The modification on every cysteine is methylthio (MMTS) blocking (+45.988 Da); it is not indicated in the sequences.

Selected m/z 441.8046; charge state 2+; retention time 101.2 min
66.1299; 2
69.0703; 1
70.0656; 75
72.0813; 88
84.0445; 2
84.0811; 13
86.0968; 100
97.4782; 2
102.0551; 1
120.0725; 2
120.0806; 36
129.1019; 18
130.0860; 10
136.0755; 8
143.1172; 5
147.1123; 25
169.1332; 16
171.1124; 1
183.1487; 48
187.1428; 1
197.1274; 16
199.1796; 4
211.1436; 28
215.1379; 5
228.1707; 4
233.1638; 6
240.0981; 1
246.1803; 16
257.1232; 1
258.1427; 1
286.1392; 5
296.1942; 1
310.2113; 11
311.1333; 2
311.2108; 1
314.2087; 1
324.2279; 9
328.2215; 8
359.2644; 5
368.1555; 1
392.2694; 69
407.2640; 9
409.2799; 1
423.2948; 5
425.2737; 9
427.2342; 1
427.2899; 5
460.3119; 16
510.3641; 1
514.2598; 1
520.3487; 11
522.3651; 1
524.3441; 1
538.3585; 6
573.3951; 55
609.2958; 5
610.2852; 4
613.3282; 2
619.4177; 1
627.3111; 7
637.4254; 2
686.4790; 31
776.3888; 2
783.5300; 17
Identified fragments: y1 +K at 147.1123, y2 +V at 246.1803, y3 +I at 359.2644, y4 +T at 460.3119, y5 +I at 573.3951, y6 +I at 686.4790, y7 +P at 783.5300, y7++ at 392.2694, b2 +VP at 197.1274, b3 +I at 310.2113, b4 +I at 423.2948, b5 +T at 524.3441, b6 +I at 637.4254, y1-H2O at 129.1019, y1-NH3 at 130.0860, y2-H2O at 228.1707, b6-H2O at 619.4177, a2 at 169.1332, int PI-CO at 183.1487, int IT-CO at 187.1428, int PI at 211.1436, int IT at 215.1379, int TIV-H2O at 296.1942, int TIV at 314.2087, int PII at 324.2279, int IIT at 328.2215, int PIIT at 425.2737, int ITIV at 427.2899, int PIITI at 538.3585, imm. P at 70.0656, imm. V at 72.0813, imm. K-NH3 at 84.0811, imm. L/I at 86.0968
Potential peptides:
* VPIITIVK (prob. 0.99)
Monoisotopic mass: 881.5950 Da
Mass error: -0.4 ppm
Explained intensity: 85%
Cleavages seen: 7 of 7
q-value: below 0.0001
Protein match: Chitin synthase 3 (CHS3, P29465)
Location: 762-769
Precursor neutral mass: 881.595 Da
Residues whose order the peaks leave open: none

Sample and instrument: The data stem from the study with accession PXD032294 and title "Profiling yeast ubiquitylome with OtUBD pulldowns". Material from Saccharomyces cerevisiae was analysed. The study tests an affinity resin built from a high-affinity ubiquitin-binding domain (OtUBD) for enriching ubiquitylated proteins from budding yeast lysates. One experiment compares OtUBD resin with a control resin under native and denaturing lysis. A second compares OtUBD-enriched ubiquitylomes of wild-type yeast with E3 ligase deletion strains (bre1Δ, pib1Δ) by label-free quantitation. Sample details: material: whole cell lysate, affinity pulldown eluate; medium: YPD; time: mid-exponential phase. Protease used: trypsin. For these measurements the instrument was Q Exactive.